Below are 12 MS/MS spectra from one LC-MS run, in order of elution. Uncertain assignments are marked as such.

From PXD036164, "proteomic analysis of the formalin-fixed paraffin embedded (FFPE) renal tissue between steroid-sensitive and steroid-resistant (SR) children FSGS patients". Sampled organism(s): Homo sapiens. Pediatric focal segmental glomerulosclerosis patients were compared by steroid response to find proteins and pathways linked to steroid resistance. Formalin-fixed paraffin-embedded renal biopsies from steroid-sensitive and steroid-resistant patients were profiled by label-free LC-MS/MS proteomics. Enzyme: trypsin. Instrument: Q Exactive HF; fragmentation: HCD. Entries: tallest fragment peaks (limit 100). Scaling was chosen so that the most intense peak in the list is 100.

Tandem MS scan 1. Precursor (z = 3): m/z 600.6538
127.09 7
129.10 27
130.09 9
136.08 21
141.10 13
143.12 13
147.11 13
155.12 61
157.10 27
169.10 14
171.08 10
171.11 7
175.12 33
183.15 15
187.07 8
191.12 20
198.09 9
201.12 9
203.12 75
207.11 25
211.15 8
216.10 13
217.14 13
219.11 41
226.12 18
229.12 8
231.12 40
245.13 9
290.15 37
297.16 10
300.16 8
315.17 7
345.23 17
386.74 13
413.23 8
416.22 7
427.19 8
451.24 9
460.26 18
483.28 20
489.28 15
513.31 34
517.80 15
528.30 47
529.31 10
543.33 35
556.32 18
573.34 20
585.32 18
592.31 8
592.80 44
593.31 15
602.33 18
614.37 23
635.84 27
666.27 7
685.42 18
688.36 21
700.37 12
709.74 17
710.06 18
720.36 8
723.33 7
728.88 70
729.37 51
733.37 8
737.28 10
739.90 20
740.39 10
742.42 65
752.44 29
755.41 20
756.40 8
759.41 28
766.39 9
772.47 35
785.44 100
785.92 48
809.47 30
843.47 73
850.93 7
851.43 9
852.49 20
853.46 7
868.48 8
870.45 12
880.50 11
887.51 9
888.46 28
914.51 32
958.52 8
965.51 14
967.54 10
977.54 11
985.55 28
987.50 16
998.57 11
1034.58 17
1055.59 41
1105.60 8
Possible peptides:
  VMLGETNPADSK[Methyl]PGTIR (fairly high, 85%)
Formula: C76H130N22O26S | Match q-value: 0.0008 | Neutral mass: 1798.940 Da | Order taken from the database: P8-D10, S11-K12, P13-I16
Ion assignments: a2 at 203.12; y14(2+) at 728.88; y10(2+) at 528.30; y10 at 1055.59; b2 at 231.12; y5 at 543.33; y7 at 772.47; y1 at 175.12; y12(2+) at 635.84; y11(2+) at 585.32; y7(2+) at 386.74; y13(2+) at 700.37; y16(2+) iso1 at 851.43; y14-NH3(2+) at 720.36; int LGE at 300.16; int ADSK[Methyl] at 416.22; y16(2+) at 850.93

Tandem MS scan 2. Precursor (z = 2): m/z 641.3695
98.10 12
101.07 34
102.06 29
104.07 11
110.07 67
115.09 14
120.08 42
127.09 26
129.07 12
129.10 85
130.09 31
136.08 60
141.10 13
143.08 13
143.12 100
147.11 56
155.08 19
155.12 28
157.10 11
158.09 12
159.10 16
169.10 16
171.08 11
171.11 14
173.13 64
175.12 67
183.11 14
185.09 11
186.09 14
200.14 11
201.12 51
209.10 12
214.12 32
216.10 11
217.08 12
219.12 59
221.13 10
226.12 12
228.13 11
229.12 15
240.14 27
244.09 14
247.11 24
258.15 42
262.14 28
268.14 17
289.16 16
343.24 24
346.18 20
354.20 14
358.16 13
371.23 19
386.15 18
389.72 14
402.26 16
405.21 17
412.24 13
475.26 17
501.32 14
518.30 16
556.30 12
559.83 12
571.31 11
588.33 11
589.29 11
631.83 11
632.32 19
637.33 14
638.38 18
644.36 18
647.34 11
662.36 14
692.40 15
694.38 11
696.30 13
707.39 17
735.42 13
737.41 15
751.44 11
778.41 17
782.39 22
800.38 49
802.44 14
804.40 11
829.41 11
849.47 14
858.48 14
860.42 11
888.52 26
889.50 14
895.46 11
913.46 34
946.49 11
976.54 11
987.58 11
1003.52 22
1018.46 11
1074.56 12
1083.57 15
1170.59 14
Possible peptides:
  YK[Methyl]QIFLGGVDK (low, 40%)
Neutral mass: 1280.724 Da
Ion assignments: y1-H2O at 129.10; Imm-Y at 136.08; y1 at 147.11; Imm-F at 120.08; Imm-Q at 101.07; y1-NH3 at 130.09; y2 at 262.14; y5 at 475.26; y5-H2O(2+) at 229.12; y7 at 735.42; y10(2+) at 559.83; b5 at 694.38; y9 at 976.54; y6 at 588.33; y6-NH3 at 571.31

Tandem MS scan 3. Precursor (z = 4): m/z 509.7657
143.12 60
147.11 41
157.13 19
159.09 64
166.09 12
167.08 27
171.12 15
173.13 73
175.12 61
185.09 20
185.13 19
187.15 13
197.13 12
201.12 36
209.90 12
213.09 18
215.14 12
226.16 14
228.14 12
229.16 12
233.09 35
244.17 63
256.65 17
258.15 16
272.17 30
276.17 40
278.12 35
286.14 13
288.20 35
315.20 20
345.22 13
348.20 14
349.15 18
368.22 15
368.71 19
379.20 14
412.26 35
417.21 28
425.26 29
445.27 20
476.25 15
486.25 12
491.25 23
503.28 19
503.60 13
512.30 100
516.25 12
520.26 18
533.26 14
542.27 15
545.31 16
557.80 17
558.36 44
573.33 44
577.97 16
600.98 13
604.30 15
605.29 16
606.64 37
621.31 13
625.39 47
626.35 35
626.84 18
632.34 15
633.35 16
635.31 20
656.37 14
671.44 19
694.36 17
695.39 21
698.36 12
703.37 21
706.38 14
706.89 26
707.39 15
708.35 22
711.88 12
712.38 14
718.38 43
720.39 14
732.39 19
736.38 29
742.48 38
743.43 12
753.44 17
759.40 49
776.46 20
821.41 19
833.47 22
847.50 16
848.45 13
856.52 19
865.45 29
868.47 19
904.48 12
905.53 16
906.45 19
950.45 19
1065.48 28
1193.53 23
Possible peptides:
  [Carbamidomethyl]-ISIEMHGTLEDQLSHLR (medium, 70%)
  ISIEMH[Carbamidomethyl]GTLEDQLSHLR (very low, 5%)
  ISIEM[Carbamidomethyl]HGTLEDQLSHLR (very low, 5%)
Taxon: Homo sapiens | Neutral mass: 2035.034 Da
Ion assignments for the first candidate: y4 at 512.30; y1 at 175.12; a1 at 143.12; y5 at 625.39; y2 at 288.20; y3 at 425.26; y12(2+) at 703.37; y7 at 868.47; y6-NH3(2+) at 368.71; b9(2+) at 520.26; y6 at 753.44; y12-H2O(2+) at 694.36; y4(2+) at 256.65; b2 at 258.15; b1 at 171.12; y6-H2O(2+) at 368.22; b16(3+) at 621.31

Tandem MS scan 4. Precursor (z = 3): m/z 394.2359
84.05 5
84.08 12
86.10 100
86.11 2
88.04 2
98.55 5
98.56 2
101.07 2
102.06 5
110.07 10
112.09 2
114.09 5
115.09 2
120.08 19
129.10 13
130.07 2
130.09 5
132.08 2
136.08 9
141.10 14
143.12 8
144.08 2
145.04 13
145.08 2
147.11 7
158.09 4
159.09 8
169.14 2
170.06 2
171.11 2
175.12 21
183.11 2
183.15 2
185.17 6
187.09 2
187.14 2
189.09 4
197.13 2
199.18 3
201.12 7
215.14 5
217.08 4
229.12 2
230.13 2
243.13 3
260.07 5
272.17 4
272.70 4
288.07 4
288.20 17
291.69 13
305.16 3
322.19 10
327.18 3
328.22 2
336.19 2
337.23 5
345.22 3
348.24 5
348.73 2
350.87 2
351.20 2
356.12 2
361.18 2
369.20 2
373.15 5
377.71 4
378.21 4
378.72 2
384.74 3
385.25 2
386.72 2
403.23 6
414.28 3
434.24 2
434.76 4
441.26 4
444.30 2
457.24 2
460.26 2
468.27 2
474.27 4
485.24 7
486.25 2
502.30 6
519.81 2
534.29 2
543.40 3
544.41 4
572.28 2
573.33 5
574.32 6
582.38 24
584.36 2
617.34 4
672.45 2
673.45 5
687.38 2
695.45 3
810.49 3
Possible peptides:
  IWADIPAPK[Methyl]R (fairly high, 85%)
Formula: C56H89N15O13 | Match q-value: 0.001 | Taxon: Homo sapiens | Neutral mass: 1179.686 Da | Order taken from the database: P6-A7, P8-K9
Ion assignments: Imm-L/I at 86.10; y5 at 582.38; y1 at 175.12; y5(2+) at 291.69; Imm-W at 159.09; y6(2+) at 348.24; int WAD at 373.15; a2 at 272.17; y1-NH3 at 158.09; y8(2+) at 441.26; y3 at 414.28; y7 at 810.49; y6 at 695.45; Imm-D at 88.04; Imm-R-NH3 at 112.09; y9(2+) at 534.29

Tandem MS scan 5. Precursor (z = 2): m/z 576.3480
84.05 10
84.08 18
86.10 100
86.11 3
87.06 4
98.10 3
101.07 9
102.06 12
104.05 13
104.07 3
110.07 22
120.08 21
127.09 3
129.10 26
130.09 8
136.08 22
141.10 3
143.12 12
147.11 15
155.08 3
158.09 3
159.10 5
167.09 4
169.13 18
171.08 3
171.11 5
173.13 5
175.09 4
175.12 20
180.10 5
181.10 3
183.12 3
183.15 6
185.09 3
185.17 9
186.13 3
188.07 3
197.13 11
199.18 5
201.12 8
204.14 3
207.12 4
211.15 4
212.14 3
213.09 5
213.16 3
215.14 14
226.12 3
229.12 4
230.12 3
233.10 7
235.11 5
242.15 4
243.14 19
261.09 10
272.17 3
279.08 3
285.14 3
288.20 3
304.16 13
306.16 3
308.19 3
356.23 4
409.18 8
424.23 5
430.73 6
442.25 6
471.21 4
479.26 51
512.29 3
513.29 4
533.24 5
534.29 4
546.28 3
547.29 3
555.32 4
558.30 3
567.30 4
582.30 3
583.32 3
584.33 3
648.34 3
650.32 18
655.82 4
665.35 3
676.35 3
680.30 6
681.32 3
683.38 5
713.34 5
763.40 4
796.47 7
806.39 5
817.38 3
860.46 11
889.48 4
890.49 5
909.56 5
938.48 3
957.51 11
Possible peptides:
  LEILQIH[Carbamidomethyl]TK (medium, 75%)
Neutral mass: 1150.681 Da
Ion assignments: Imm-L/I at 86.10; y1-H2O at 129.10; Imm-H at 110.07; b2 at 243.14; Imm-K-NH3 at 84.08; y1 at 147.11; a2 at 215.14; Imm-E at 102.06; Imm-E-H2O at 84.05; Imm-Q at 101.07; y1-NH3 at 130.09; y6 at 796.47; y3 at 442.25; y3-H2O at 424.23; y5 at 683.38; y7 at 909.56; y4 at 555.32

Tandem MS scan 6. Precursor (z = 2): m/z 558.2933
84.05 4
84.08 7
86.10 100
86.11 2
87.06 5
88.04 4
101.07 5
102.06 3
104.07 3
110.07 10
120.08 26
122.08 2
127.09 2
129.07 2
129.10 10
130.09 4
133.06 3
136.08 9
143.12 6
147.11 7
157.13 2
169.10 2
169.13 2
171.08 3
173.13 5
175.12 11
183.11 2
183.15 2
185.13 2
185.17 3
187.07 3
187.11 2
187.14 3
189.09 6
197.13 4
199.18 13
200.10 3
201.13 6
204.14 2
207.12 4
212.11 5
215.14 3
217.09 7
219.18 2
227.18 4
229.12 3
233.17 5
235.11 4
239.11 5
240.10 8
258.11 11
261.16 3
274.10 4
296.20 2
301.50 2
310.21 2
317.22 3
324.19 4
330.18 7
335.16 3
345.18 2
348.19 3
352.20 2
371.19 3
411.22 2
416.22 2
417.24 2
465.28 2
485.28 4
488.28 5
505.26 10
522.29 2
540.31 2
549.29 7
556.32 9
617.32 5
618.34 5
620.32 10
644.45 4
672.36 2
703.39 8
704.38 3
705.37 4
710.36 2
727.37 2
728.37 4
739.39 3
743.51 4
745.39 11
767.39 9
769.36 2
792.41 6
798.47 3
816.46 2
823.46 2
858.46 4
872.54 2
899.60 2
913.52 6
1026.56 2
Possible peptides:
  [Formyl]-ASALQEALER (medium, 80%)
Neutral mass: 1114.572 Da
Ion assignments: Imm-L/I at 86.10; b3 at 258.11; y1 at 175.12; y6 at 745.39; b3-H2O at 240.10; precursor-H2O(2+) at 549.29; y5 at 617.32; y4 at 488.28; Imm-Q at 101.07; y6-NH3 at 728.37; Imm-E-H2O at 84.05; y7 at 858.46; Imm-E at 102.06; b4 at 371.19; b2 at 187.07; y6-H2O at 727.37; y3 at 417.24

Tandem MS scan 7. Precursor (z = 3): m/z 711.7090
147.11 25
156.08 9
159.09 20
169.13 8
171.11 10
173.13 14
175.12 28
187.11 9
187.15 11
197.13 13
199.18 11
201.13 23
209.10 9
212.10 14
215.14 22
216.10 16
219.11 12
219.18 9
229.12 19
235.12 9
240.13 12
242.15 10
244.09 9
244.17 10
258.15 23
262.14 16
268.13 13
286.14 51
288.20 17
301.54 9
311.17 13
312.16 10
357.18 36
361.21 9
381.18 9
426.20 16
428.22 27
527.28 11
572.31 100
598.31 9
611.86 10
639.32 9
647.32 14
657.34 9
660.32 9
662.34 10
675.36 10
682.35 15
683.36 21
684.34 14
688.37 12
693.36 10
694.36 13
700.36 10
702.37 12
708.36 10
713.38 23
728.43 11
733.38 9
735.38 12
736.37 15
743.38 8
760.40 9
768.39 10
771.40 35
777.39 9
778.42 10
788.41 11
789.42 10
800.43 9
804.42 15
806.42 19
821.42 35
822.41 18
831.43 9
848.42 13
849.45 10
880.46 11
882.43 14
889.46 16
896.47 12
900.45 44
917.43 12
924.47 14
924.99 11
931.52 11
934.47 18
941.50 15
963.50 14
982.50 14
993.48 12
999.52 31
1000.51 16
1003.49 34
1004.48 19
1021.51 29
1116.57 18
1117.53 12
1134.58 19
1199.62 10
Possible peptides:
  [Formyl]-GSLAAVAHAQSLVEAQPNVDK (fairly high, 85%)
Formula: C91H149N27O32 | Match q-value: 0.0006 | Taxon: Homo sapiens | Neutral mass: 2132.105 Da | Order taken from the database: G1-L3, P17-N18
Ion assignments: y5 at 572.31; b3 at 286.14; y8 at 900.45; b4 at 357.18; y7 at 771.40; b17-NH3(2+) at 821.42; b11-H2O at 1003.49; y9 at 999.52; b11 at 1021.51; b5 at 428.22; y1 at 147.11; a3 at 258.15; b11-NH3 at 1004.48; y4-H2O(2+) at 229.12; b9 at 806.42; b12 at 1134.58; b10 at 934.47; b12-H2O at 1116.57; y2 at 262.14; int QS at 216.10; y6-H2O at 682.35; y18(2+) at 924.47; y8-H2O at 882.43; int PN at 212.10; y9-NH3 at 982.50; b3-H2O at 268.13; b10-NH3 at 917.43; b8 at 735.38; b6 at 527.28; b9-H2O at 788.41; y17-NH3(2+) at 880.46; y14(2+) at 768.39; b15-H2O(2+) at 708.36; int AV at 171.11; y11 at 1199.62; y6 at 700.36; int AAV at 242.15; y3 at 361.21; b7 at 598.31

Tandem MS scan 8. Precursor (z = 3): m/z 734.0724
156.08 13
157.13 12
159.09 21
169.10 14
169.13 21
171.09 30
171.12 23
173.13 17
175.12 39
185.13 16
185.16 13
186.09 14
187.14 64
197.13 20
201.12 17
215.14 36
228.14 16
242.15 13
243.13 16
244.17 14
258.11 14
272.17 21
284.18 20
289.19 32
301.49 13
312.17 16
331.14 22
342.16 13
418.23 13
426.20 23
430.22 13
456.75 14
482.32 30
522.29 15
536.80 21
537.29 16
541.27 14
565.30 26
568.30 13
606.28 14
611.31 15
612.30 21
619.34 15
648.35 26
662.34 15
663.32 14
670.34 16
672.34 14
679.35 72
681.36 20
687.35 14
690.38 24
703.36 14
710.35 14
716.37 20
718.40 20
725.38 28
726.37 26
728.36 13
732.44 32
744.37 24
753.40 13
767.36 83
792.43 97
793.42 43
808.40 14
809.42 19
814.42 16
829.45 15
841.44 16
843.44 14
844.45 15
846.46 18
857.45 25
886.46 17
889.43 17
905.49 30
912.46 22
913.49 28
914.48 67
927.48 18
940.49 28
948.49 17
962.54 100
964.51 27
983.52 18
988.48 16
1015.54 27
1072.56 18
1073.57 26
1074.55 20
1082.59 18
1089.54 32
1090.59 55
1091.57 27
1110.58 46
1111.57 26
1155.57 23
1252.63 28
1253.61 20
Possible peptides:
  AVC[Carbamidomethyl]VLK[Methyl]GDGPVQGIINFEQK[Methyl] (low, 60%)
  AVC[Carbamidomethyl]VLKGD[Methyl]GPVQGIINFEQK[Methyl] (very low, 20%)
  AVC[Carbamidomethyl]VLK[Methyl]GDGPVQGIINFE[Methyl]QK (very low, 5%)
Taxon: Homo sapiens | Neutral mass: 2199.195 Da
Ion assignments for the first candidate: y8 at 962.54; y6 at 792.43; y5 at 679.35; b9 at 914.48; y9 at 1090.59; b11 at 1110.58; y2 at 289.19; y18(2+) at 1015.54; y4 at 565.30; y9-NH3 at 1073.57; b13(2+) at 648.35; b8 at 857.45; b2 at 171.12; b3 at 331.14; y9-H2O(2+) at 536.80; y9-H2O at 1072.56; y9-NH3(2+) at 537.29; b12-NH3(2+) at 611.31; y15(2+) at 829.45; b4 at 430.22; y3 at 418.23

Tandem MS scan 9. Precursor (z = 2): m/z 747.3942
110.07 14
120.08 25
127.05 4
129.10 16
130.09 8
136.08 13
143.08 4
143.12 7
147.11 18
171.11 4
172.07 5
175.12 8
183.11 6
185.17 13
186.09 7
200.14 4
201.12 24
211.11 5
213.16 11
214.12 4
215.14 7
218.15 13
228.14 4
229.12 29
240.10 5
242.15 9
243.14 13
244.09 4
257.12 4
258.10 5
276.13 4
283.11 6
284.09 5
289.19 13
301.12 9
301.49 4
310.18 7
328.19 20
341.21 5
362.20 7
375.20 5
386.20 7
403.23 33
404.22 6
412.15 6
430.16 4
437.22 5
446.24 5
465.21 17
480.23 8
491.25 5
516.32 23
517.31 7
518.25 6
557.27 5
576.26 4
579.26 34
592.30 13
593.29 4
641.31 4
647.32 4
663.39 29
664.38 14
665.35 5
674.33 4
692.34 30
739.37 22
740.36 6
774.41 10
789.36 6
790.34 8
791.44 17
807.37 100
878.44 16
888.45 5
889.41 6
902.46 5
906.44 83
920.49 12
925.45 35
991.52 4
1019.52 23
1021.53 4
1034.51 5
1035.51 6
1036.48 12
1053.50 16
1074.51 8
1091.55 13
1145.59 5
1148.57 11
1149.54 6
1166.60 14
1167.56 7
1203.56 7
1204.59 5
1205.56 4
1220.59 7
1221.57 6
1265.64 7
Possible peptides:
  EVVLQWFTE[Methyl]NSK (medium, 70%)
Neutral mass: 1492.774 Da
Ion assignments: y7 at 925.45; b2 at 229.12; Imm-F at 120.08; a2 at 201.12; y6 at 739.37; b3 at 328.19; y1 at 147.11; y8 at 1053.50; y1-H2O at 129.10; y9 at 1166.60; y5 at 592.30; y8-NH3 at 1036.48; y9-H2O at 1148.57; y1-NH3 at 130.09; b3-H2O at 310.18; y10 at 1265.64; y9-NH3 at 1149.54; y8-H2O at 1035.51; y8-H2O(2+) at 518.25; b2-H2O at 211.11; y4 at 491.25; b7 at 902.46

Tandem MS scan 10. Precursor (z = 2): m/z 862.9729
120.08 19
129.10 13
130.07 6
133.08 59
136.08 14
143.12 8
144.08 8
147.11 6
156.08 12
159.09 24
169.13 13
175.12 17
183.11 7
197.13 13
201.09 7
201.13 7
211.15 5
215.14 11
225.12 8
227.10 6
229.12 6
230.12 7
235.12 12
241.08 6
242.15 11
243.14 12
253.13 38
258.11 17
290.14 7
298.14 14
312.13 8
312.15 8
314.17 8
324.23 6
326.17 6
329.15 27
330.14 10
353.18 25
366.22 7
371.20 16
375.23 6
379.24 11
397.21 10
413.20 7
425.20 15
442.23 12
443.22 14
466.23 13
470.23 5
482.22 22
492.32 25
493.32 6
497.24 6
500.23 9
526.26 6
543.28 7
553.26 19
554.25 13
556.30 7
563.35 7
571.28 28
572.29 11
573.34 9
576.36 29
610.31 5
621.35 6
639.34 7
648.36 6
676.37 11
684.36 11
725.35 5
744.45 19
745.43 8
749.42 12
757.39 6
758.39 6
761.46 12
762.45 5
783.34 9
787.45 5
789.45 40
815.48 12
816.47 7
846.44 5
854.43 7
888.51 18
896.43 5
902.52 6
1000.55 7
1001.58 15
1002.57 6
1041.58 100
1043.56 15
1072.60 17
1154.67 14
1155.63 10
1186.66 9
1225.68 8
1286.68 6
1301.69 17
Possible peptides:
  ELQEALPEAPAPLLPH (high, 99%)
Formula: C79H125N19O24 | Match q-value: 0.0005 | Taxon: Homo sapiens | Neutral mass: 1723.931 Da | Order taken from the database: E1-L2, P7-E8, P10-A11, P12-L13
Ion assignments: y10 at 1041.58; y15-H2O(2+) at 789.45; y2 at 253.13; y5 at 576.36; b5 at 571.28; int QEA at 329.15; b3-H2O at 353.18; int PAPLL at 492.32; b4-H2O at 482.22; b5-H2O at 553.26; y7 at 744.45; b3 at 371.20; y11 at 1154.67; int PEA at 298.14; int PEAPA at 466.23; b5-NH3 at 554.25; y8 at 815.48; b2 at 243.14; int LQEA at 442.23; y1 at 156.08; y2-H2O at 235.12; a2 at 215.14; b6 at 684.36; int PAPL at 379.24; b4 at 500.23; int EAL at 314.17; b2-H2O at 225.12; y12 at 1225.68; a5 at 543.28; y3 at 366.22; int PLL at 324.23

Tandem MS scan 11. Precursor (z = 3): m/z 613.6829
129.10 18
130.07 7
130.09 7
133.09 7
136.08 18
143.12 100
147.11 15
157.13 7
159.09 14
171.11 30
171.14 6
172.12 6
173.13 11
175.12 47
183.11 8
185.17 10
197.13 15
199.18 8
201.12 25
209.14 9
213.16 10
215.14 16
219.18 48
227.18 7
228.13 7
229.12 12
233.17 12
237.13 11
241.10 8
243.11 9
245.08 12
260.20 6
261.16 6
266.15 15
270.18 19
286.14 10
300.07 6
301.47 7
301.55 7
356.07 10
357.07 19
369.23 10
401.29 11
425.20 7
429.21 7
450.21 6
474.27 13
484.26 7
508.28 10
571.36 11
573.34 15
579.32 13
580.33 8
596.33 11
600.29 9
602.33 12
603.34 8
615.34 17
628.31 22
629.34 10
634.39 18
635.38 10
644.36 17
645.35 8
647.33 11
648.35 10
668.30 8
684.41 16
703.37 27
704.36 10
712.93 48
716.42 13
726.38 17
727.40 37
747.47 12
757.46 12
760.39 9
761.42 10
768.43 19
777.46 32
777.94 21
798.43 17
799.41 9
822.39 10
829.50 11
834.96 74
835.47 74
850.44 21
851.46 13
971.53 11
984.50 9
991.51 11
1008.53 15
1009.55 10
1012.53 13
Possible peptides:
  GIDEGPEGLK[Methyl]LISDIIR (medium, 75%)
  GIDEGPE[Methyl]GLKLISDIIR (very low, 10%)
Taxon: Homo sapiens | Neutral mass: 1838.027 Da
Ion assignments for the first candidate: a2 at 143.12; y15(2+) at 834.96; y13(2+) at 712.93; y1 at 175.12; y14(2+) at 777.46; b2 at 171.11; y14-H2O(2+) at 768.43; y12(2+) at 684.41; y6 at 716.42; y3 at 401.29; y10(2+) at 571.36; y7 at 829.50; b3 at 286.14; y5 at 603.34; b2 iso1 at 172.12

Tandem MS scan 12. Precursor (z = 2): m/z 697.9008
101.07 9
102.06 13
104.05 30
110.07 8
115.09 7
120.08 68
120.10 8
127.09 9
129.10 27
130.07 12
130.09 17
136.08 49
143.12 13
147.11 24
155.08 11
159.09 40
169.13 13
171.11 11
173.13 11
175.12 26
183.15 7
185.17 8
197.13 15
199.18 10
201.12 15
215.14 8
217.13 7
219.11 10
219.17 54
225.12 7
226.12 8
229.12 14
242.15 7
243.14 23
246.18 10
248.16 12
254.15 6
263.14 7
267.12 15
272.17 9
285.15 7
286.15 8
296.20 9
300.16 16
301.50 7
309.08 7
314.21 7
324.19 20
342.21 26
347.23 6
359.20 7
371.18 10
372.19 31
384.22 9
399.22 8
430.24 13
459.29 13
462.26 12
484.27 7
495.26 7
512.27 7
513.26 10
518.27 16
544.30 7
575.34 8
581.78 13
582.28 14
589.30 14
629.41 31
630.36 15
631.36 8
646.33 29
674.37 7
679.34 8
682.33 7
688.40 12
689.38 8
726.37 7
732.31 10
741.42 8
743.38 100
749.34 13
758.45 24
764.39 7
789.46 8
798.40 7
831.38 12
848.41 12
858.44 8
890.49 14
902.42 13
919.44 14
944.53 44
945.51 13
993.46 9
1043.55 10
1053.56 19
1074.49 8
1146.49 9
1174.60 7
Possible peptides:
  [Formyl]-LTVYTTLIDVTK (fairly high, 85%)
Formula: C64H107N13O21 | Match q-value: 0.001 | Taxon: Homo sapiens | Neutral mass: 1393.787 Da | Order taken from the database: L1-T2, Y4-T5, T6-L7
Ion assignments: Imm-Y at 136.08; y1-H2O at 129.10; b3 at 342.21; y1 at 147.11; b2 at 243.14; b3-H2O at 324.19; y9 at 1053.56; y1-NH3 at 130.09; y4 at 462.26; y2 at 248.16; precursor-NH3(2+) at 689.38; y5 at 575.34; y7 at 789.46; a2 at 215.14; b2-H2O at 225.12; a3 at 314.21; y3 at 347.23